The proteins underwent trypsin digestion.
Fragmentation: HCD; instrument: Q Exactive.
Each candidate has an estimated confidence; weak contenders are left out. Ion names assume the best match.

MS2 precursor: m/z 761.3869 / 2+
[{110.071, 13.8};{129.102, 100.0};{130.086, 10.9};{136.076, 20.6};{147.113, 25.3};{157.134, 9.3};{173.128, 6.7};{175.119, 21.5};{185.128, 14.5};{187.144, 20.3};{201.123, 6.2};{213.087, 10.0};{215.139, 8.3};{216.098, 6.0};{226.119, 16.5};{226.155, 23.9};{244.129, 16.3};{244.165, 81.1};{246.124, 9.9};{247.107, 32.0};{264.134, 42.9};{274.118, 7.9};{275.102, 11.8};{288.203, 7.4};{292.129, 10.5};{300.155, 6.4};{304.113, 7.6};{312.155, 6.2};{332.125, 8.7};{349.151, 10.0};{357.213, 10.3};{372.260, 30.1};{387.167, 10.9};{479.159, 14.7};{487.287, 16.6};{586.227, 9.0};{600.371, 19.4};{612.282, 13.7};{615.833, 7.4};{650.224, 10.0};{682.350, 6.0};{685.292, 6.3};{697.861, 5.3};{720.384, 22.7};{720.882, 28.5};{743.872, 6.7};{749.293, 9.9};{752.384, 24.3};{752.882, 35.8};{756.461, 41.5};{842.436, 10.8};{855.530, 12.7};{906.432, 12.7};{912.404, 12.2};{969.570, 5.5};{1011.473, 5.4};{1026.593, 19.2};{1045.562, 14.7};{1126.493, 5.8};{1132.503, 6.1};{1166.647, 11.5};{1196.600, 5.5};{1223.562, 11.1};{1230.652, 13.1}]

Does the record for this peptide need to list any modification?
Yes, the peptide carries oxidation on M4.

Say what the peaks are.
y1-H2O (129.10); y1-NH3 (130.09); immonium Y (136.08); y1 (147.11); y2-H2O (226.16); int DK (244.13); y2 (244.17); a2 (264.13); b2-H2O (274.12); b2-NH3 (275.10); b2 (292.13); b3-NH3 (332.13); b3 (349.15); int LDK (357.21); y3 (372.26); b4-NH3 (479.16); y4 (487.29); y5 (600.37); y12^2 (615.83); b6-NH3 (650.22); b7-NH3 (749.29); prec-H2O^2 (752.38); prec-NH3^2 (752.88); y7 (756.46); y8 (855.53); y9 (969.57); y10 (1026.59); b11-H2O (1132.50); y12-CH4SO (1166.65); y12 (1230.65)

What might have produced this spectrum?
QYGM[Oxidation]GNVGVLDKPK
Conf.: high, 90%

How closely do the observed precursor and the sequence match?
From the calculated m/z, 761.3901, an error of -4.2 ppm follows.

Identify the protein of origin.
GTP cyclohydrolase 1 type 2 homolog (Cthe_0892, A3DDU7, Acetivibrio thermocellus), residues 240 to 253.